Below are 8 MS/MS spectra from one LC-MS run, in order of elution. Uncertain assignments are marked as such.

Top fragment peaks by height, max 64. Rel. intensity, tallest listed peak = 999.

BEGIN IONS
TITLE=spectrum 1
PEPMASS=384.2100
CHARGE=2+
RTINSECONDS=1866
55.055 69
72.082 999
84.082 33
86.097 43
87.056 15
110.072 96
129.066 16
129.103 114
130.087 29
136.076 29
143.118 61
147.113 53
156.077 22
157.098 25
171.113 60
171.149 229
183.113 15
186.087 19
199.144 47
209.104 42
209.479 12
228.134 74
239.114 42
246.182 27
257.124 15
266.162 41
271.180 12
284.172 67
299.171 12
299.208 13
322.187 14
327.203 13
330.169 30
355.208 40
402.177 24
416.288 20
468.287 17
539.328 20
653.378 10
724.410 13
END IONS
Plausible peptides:
  GGAARAHK - fairly confident
Calculated mass: 766.4198 Da | Precursor mass error: -18.7 ppm | Backbone bonds with an ion: 6 of 7 | Residues the ladder does not order: none
Annotation: 84.082 (imm. K-NH3) | 87.056 (a(2)) | 110.072 (imm. H) | 129.103 (y(1)-H2O) | 130.087 (y(1)-NH3) | 147.113 (y(1)) | 186.087 (b(3)) | 239.114 (b(4)-H2O) | 257.124 (b(4)) | 266.162 (y(2)-H2O) | 284.172 (y(2)) | 355.208 (y(3)) | 653.378 (y(6))

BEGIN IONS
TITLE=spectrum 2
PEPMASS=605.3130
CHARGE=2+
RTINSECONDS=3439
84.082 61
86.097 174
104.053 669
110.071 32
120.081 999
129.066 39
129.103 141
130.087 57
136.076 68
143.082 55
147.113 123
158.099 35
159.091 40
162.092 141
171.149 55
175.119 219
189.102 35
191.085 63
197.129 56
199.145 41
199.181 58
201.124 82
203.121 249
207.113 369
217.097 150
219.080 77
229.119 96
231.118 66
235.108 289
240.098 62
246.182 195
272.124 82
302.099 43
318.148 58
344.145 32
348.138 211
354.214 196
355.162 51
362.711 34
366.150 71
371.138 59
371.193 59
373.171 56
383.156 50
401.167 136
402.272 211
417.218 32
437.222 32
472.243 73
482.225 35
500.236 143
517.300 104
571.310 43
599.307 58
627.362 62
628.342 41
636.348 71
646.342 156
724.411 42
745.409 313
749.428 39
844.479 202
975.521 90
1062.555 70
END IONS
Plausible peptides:
  FSMVVEDGVVK - confident
Calculated mass: 1208.6111 Da | Precursor mass error: +0.3 ppm | Backbone bonds with an ion: 9 of 10 | Residues the ladder does not order: G8-V9
Annotation: 84.082 (imm. K-NH3) | 104.053 (imm. M) | 120.081 (imm. F) | 129.103 (y(1)-H2O) | 130.087 (y(1)-NH3) | 147.113 (y(1)) | 171.149 (int(VV-CO)) | 191.085 (int(SM-CO)) | 199.145 (int(VV)) | 201.124 (int(VE-CO)) | 203.121 (int(MV-CO)) | 207.113 (a(2)) | 217.097 (b(2)-H2O) | 219.080 (int(SM)) | 229.119 (int(VE)) | 231.118 (int(MV)) | 235.108 (b(2)) | 246.182 (y(2)) | 272.124 (int(DGV)) | 302.099 (int(EDG)) | 318.148 (int(SMV)) | 344.145 (int(VED)) | 348.138 (b(3)-H2O) | 366.150 (b(3)) | 371.193 (int(DGVV)) | 401.167 (int(VEDG)) | 402.272 (y(4)) | 417.218 (int(SMVV)) | 517.300 (y(5)) | 646.342 (y(6)) | 745.409 (y(7)) | 844.479 (y(8)) | 975.521 (y(9)) | 1062.555 (y(10))

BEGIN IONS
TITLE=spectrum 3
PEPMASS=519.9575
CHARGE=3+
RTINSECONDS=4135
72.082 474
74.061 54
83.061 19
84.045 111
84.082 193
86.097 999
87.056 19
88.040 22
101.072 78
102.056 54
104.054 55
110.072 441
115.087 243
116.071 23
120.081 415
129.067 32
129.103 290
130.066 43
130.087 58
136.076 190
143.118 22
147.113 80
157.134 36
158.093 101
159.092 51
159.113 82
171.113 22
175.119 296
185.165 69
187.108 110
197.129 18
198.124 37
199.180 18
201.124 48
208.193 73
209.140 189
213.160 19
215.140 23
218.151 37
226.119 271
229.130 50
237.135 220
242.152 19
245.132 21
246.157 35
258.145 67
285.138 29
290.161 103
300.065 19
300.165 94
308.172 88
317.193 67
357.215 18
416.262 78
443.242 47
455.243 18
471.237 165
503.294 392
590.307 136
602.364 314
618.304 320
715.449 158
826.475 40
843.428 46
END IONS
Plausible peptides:
  HVAYFPQIVSVAAR - confident
Calculated mass: 1556.8463 Da | Precursor mass error: +2.8 ppm | Backbone bonds with an ion: 11 of 13 | Residues the ladder does not order: H1-V2, P6-Q7
Annotation: 72.082 (imm. V) | 84.045 (imm. Q-NH3) | 86.097 (imm. L/I) | 101.072 (imm. Q) | 110.072 (imm. H) | 120.081 (imm. F) | 136.076 (imm. Y) | 143.118 (int(VA-CO)) | 158.093 (y(1)-NH3) | 159.113 (int(VS-CO)) | 171.113 (int(VA)) | 175.119 (y(1)) | 185.165 (int(IV-CO)) | 187.108 (int(VS)) | 198.124 (int(PQ-CO)) | 209.140 (a(2)) | 213.160 (int(IV)) | 226.119 (int(PQ)) | 229.130 (y(2)-NH3) | 237.135 (b(2)) | 242.152 (int(QI)) | 246.157 (y(2)) | 258.145 (int(SVA)) | 290.161 (b(3)-H2O) | 300.165 (y(3)-NH3) | 308.172 (b(3)) | 317.193 (y(3)) | 357.215 (int(VSVA)) | 416.262 (y(4)) | 443.242 (a(4)) | 471.237 (b(4)) | 503.294 (y(5)) | 590.307 (a(5)) | 602.364 (y(6)) | 618.304 (b(5)) | 715.449 (y(7)) | 826.475 (y(8)-NH3)

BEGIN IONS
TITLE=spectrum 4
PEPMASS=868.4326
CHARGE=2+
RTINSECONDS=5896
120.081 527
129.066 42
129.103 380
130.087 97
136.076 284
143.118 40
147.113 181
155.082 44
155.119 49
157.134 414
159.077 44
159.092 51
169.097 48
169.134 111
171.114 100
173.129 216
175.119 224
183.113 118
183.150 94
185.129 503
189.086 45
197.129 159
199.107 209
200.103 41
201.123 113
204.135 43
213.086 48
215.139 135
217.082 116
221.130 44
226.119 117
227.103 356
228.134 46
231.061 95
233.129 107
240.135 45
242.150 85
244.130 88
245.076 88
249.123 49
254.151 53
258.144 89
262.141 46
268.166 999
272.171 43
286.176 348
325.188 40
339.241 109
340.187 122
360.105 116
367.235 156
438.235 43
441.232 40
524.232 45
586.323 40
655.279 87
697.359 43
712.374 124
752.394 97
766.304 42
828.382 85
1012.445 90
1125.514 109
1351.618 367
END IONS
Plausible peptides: no confident match

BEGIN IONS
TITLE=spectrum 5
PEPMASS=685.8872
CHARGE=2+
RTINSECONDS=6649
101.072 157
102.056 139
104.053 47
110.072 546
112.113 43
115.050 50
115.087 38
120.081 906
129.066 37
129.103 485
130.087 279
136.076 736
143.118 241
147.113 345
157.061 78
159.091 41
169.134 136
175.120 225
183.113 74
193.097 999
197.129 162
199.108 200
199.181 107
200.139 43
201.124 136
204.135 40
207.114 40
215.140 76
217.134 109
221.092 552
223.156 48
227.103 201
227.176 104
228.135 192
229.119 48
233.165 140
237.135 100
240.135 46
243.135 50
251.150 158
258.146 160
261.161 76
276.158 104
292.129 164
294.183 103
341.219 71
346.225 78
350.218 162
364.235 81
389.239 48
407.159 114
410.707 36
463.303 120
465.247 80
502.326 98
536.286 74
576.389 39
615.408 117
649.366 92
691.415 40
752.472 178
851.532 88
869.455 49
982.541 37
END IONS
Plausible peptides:
  GYADIVHLLLEK - confident
Calculated mass: 1369.7606 Da | Precursor mass error: -0.5 ppm | Backbone bonds with an ion: 10 of 11 | Residues the ladder does not order: G1-Y2
Annotation: 102.056 (imm. E) | 110.072 (imm. H) | 129.103 (y(1)-H2O) | 130.087 (y(1)-NH3) | 136.076 (imm. Y) | 147.113 (y(1)) | 193.097 (a(2)) | 199.181 (int(LL-CO)) | 201.124 (int(DI-CO)) | 215.140 (int(LE-CO)) | 221.092 (b(2)) | 223.156 (int(HL-CO)) | 227.176 (int(LL)) | 229.119 (int(DI)) | 237.135 (int(VH)) | 243.135 (int(LE)) | 251.150 (int(HL)) | 258.146 (y(2)-H2O) | 276.158 (y(2)) | 292.129 (b(3)) | 350.218 (int(IVH)) | 364.235 (int(HLL)) | 389.239 (y(3)) | 407.159 (b(4)) | 463.303 (int(IVHL)) | 465.247 (int(DIVH)) | 502.326 (y(4)) | 615.408 (y(5)) | 752.472 (y(6)) | 851.532 (y(7)) | 869.455 (b(8)) | 982.541 (b(9))

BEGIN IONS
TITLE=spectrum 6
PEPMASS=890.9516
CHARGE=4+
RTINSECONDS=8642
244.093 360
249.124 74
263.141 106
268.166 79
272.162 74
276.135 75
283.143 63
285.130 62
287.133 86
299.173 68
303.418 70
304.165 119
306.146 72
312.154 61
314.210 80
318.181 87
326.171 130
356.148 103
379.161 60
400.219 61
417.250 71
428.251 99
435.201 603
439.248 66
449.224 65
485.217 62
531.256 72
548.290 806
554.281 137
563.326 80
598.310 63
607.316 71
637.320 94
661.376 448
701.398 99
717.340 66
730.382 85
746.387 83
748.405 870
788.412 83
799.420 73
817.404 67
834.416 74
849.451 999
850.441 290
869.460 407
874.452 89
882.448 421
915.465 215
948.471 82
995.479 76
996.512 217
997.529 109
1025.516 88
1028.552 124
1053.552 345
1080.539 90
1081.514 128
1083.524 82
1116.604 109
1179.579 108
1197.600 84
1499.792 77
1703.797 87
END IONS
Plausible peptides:
  KLAEHC[Carbamidomethyl]SGLQGFLIFRSFGGGTGSGFTSLLMER - fairly confident
Calculated mass: 3559.7704 Da | Precursor mass error: +1.9 ppm | Backbone bonds with an ion: 12 of 32 | Residues the ladder does not order: K1-A3, E4-S7, G8-L9, Q10-R16, S17-T22, G23-S24, G25-F26, E32-R33
Annotation: 249.124 (int(FT)) | 276.135 (b(7)^3) | 287.133 (y(2)-NH3) | 299.173 (int(GLQ)) | 304.165 (y(2)) | 306.146 (int(GFT)) | 314.210 (int(SLL)) | 318.181 (int(GFL)) | 435.201 (y(3)) | 531.256 (y(4)-NH3) | 548.290 (y(4)) | 661.376 (y(5)) | 730.382 (y(6)-H2O) | 748.405 (y(6)) | 849.451 (y(7)) | 995.479 (y(19)-NH3^2) | 996.512 (b(9)) | 1053.552 (y(9)) | 1083.524 (y(30)^3) | 1179.579 (y(11)-H2O) | 1197.600 (y(11)) | 1703.797 (y(17))

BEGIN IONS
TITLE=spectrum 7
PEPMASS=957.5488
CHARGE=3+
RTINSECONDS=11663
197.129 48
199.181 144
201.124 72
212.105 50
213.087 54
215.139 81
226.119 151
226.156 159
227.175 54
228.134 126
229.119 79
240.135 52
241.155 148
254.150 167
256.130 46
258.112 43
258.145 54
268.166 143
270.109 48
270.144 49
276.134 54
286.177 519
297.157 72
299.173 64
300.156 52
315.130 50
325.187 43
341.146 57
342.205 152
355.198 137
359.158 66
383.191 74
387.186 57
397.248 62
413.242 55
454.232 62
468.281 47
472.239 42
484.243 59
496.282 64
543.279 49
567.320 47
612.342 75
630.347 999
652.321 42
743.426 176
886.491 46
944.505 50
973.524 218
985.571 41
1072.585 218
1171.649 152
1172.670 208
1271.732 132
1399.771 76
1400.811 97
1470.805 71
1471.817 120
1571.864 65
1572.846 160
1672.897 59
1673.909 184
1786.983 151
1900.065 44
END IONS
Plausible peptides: unassigned

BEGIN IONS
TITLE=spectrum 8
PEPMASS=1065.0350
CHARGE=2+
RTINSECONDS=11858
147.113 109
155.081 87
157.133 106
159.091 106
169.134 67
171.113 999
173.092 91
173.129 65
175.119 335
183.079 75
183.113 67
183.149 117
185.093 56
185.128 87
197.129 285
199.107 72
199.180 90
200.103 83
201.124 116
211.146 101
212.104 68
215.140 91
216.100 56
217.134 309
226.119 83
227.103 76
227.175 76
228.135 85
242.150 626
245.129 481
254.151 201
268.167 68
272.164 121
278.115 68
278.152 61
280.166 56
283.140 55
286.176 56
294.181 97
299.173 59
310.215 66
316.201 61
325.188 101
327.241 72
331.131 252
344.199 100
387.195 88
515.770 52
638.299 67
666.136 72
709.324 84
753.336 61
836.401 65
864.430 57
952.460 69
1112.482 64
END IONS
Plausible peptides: unidentified

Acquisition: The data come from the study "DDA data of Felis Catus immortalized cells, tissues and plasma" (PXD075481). The sample was sourced from Felis catus. Tissue homogenized in 8 M urea, reduced (TCEP), alkylated (iodoacetamide), trypsin digested, C18 cleaned; nanoLC DDA on Q Exactive HF, mostly 4 h gradients, three replicate runs per tissue. Experimental condition: material: brain tissue; health: healthy. Proteolytic enzyme: trypsin. Instrument: Q Exactive HF (fragmentation by HCD).